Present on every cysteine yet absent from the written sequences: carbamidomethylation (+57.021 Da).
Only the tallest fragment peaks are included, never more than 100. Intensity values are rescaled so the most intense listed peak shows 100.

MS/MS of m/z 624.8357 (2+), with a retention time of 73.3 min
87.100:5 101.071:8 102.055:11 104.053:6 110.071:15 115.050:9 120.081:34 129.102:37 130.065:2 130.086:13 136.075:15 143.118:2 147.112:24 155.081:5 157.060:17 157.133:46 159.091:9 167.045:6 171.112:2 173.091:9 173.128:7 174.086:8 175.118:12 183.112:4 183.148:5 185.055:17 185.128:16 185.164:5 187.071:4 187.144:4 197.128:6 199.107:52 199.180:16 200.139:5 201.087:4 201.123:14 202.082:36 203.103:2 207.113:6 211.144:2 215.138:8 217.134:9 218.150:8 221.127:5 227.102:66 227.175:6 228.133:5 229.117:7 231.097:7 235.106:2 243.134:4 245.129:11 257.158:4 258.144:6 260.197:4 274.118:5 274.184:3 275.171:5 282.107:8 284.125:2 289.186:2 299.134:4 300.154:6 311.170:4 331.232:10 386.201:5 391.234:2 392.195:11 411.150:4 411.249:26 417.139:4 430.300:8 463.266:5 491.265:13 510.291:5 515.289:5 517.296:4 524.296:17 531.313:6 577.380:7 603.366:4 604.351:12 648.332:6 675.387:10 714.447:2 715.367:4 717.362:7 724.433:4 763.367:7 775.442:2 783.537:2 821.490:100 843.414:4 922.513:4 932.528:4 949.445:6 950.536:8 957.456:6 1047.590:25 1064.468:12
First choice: SNPEPFFVLAK
P(correct): 99%
PTMs: none
Monoisotopic mass: 1247.6550 Da
Mass error: +1.5 ppm
Intensity explained: 46%
Bond coverage: 9 of 10
Protein: Deacetylase sirtuin-type domain-containing protein (A0A7M7J8K6)
Order not shown by the fragments: S1-N2
Peak identities:
147.112 y1
218.150 y2
331.232 y3
430.300 y4
289.186 y5²⁺
724.433 y6
821.490 y7
411.249 y7²⁺
950.536 y8
1047.590 y9
524.296 y9²⁺
202.082 b2
299.134 b3
129.102 y1-H2O
130.086 y1-NH3
200.139 y2-H2O
201.123 y2-NH3
932.528 y8-H2O
515.289 y9-H2O²⁺
185.055 b2-NH3
282.107 b3-NH3
411.150 b4-NH3
174.086 a2
392.195 int PFF
491.265 int PFFV
604.351 int PFFVL
675.387 int PFFVLA
717.362 int PEPFFV
102.055 E immonium
120.081 F immonium

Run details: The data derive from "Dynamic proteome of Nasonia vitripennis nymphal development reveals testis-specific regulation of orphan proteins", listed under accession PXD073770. The analysed material came from Nasonia vitripennis. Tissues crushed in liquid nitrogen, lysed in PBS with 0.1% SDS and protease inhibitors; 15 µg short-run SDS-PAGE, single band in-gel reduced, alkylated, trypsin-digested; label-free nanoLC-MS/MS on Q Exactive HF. Proteolysis was carried out with trypsin. Instrument used: Q Exactive HF.